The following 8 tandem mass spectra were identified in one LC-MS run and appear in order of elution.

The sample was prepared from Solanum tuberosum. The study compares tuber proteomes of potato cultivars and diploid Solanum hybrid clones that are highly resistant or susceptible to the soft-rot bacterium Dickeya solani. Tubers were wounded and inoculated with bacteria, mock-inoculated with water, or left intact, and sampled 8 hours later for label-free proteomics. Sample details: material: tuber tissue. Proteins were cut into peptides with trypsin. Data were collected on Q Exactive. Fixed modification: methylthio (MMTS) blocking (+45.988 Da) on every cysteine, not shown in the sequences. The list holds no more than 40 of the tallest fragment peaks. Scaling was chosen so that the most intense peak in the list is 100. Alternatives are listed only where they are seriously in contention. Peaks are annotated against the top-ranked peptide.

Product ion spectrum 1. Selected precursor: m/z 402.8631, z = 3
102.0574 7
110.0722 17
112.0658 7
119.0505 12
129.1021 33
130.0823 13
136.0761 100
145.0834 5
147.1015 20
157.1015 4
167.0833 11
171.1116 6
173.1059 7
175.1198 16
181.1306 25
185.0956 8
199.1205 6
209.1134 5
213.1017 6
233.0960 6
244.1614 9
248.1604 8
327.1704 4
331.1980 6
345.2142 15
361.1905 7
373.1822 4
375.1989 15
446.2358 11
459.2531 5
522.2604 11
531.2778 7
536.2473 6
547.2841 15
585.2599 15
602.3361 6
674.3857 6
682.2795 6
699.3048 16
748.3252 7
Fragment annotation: 248.1604 is y2, 345.2142 is y3, 459.2531 is y4, 522.2604 is y9++, 536.2473 is b4, 748.3252 is b6, 129.1021 is y1-H2O, 327.1704 is y6-H2O++, 373.1822 is internal-SRE, 136.0761 is imm(Y)
Candidates:
1. YSREPDNPTK (99%)
Precursor mass error: -0.2 ppm
Backbone bonds with an ion: 5 of 9
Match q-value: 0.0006
Species: Solanum tuberosum

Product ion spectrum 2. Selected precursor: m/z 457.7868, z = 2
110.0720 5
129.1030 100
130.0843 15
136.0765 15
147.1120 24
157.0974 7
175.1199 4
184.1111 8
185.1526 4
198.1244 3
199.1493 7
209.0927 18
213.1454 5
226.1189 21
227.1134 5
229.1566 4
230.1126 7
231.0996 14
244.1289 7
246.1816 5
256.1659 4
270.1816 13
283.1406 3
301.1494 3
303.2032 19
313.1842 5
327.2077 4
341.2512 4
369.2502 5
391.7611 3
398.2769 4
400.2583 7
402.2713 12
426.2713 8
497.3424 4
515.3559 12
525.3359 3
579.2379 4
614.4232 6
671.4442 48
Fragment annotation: 147.1120 is y1, 246.1816 is y2, 303.2032 is y3, 402.2713 is y4, 515.3559 is y5, 614.4232 is y6, 671.4442 is y7, 244.1289 is b2, 301.1494 is b3, 129.1030 is y1-H2O, 130.0843 is y1-NH3, 229.1566 is y2-NH3, 391.7611 is y8-NH3++, 226.1189 is b2-H2O, 283.1406 is b3-H2O, 157.0974 is internal-GV, 256.1659 is internal-VGV, 270.1816 is internal-GVL, 369.2502 is internal-GVLV, 398.2769 is internal-KGVL
Candidates:
1. DKGVLVGVK (99%)
Precursor mass error: -0.7 ppm
Backbone bonds with an ion: 7 of 8
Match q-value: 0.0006

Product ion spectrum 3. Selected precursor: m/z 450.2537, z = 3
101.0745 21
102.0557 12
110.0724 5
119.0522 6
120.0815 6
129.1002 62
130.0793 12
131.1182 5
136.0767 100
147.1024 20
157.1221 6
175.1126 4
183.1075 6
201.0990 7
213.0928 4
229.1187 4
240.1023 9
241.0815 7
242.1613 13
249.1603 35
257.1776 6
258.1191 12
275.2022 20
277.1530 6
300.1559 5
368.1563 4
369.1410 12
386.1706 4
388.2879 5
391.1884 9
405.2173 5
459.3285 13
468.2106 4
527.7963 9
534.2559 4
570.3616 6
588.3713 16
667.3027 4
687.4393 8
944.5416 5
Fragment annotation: 388.2879 is y3, 459.3285 is y4, 588.3713 is y5, 687.4393 is y6, 944.5416 is y8, 277.1530 is b2, 405.2173 is b3, 534.2559 is b4, 570.3616 is y5-H2O, 527.7963 is y9-H2O++, 249.1603 is a2, 229.1187 is internal-VE, 300.1559 is internal-VEA, 102.0557 is imm(E), 136.0767 is imm(Y)
Candidates:
1. YLQEQVEAIKK (99%)
Precursor mass error: -0.4 ppm
Backbone bonds with an ion: 7 of 10
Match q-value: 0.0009

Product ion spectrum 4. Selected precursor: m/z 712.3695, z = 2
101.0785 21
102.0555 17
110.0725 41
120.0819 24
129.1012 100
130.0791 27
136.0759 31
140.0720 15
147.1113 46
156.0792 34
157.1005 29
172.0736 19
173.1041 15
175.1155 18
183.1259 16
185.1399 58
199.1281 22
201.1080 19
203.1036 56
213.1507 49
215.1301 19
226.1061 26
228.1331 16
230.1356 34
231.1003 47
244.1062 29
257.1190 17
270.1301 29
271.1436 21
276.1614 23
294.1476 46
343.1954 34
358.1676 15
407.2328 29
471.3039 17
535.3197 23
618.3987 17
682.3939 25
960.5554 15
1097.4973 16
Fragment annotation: 147.1113 is y1, 294.1476 is y2, 407.2328 is y3, 535.3197 is y4, 682.3939 is y5, 271.1436 is b3, 618.3987 is y5-CH4SO, 960.5554 is y8-CH4SO, 129.1012 is a2, 102.0555 is imm(E), 120.0819 is imm(F)
Candidates:
1. VGNENDIFKIM[Oxidation]K (99%)
Precursor mass error: +4.7 ppm
Backbone bonds with an ion: 6 of 11
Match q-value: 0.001

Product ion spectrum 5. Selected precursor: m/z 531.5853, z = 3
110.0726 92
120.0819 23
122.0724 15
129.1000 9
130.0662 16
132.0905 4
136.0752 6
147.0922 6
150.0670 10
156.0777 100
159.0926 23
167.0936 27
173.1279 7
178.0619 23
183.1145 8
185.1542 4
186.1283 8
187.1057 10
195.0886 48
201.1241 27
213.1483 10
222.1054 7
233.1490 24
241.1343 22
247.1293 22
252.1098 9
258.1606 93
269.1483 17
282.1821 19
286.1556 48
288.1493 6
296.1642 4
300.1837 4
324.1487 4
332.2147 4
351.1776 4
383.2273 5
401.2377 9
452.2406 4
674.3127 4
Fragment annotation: 156.0777 is y1, 195.0886 is b2, 252.1098 is b3, 351.1776 is b4, 674.3127 is b6, 167.0936 is a2, 258.1606 is internal-VW-CO, 286.1556 is internal-VW, 324.1487 is internal-WH, 110.0726 is imm(H), 120.0819 is imm(F), 159.0926 is imm(W)
Candidates:
1. GHGVWHFDQM[Oxidation]LLH (90%)
Precursor mass error: -0.8 ppm
Backbone bonds with an ion: 5 of 12
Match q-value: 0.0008

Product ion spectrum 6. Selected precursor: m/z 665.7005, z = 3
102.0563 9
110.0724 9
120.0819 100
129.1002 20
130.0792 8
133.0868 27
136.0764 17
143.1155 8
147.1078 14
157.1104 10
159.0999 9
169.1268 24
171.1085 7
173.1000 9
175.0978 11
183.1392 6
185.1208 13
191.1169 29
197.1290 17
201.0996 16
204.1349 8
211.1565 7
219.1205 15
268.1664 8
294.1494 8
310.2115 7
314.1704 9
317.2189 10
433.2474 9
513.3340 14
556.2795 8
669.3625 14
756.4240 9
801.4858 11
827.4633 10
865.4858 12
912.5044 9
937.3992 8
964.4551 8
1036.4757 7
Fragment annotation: 294.1494 is y2, 556.2795 is y4, 669.3625 is y5, 865.4858 is y7, 433.2474 is y7++, 314.1704 is b3, 912.5044 is b8, 801.4858 is y7-CH4SO, 268.1664 is internal-APV, 310.2115 is internal-PVL, 102.0563 is imm(E), 120.0819 is imm(F), 136.0764 is imm(Y)
Candidates:
1. AEIVKEELFAPVLYVM[Oxidation]K (90%)
Precursor mass error: -0.1 ppm
Backbone bonds with an ion: 6 of 16
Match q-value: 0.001

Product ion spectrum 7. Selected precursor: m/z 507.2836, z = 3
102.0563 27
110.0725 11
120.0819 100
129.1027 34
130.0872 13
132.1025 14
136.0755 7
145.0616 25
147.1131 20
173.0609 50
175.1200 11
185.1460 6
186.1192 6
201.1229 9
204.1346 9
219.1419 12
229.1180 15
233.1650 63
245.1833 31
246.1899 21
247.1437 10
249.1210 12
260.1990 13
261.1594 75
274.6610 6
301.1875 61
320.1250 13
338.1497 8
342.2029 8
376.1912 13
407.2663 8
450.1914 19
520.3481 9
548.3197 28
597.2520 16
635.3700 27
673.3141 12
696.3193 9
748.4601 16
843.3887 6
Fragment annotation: 147.1131 is y1, 260.1990 is y2, 407.2663 is y3, 204.1346 is y3++, 520.3481 is y4, 635.3700 is y5, 748.4601 is y6, 673.3141 is b6, 129.1027 is y1-H2O, 130.0872 is y1-NH3, 342.2029 is internal-LDL, 102.0563 is imm(E), 120.0819 is imm(F)
Candidates:
1. VKEDSNVLDLFLK (99%)
Precursor mass error: -0.3 ppm
Backbone bonds with an ion: 7 of 12
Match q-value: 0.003

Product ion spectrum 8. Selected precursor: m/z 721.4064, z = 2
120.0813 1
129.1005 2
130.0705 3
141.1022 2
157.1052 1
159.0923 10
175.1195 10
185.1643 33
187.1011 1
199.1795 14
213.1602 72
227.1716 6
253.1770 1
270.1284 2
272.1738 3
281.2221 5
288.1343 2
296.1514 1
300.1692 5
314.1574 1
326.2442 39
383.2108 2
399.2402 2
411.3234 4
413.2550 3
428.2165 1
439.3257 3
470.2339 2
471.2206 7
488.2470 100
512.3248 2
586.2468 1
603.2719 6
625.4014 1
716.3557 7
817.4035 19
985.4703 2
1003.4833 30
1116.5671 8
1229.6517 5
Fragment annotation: 175.1195 is y1, 488.2470 is y4, 603.2719 is y5, 716.3557 is y6, 817.4035 is y7, 1003.4833 is y8, 1116.5671 is y9, 1229.6517 is y10, 213.1602 is b2, 326.2442 is b3, 439.3257 is b4, 625.4014 is b5, 470.2339 is y4-H2O, 471.2206 is y4-NH3, 586.2468 is y5-NH3, 985.4703 is y8-H2O, 185.1643 is a2, 272.1738 is internal-IW-CO, 288.1343 is internal-WT, 300.1692 is internal-IW, 413.2550 is internal-LIW, 512.3248 is internal-VLIW, 159.0923 is imm(W)
Candidates:
1. LVLIWTLDPSER (99%)
Precursor mass error: +0.4 ppm
Backbone bonds with an ion: 8 of 11
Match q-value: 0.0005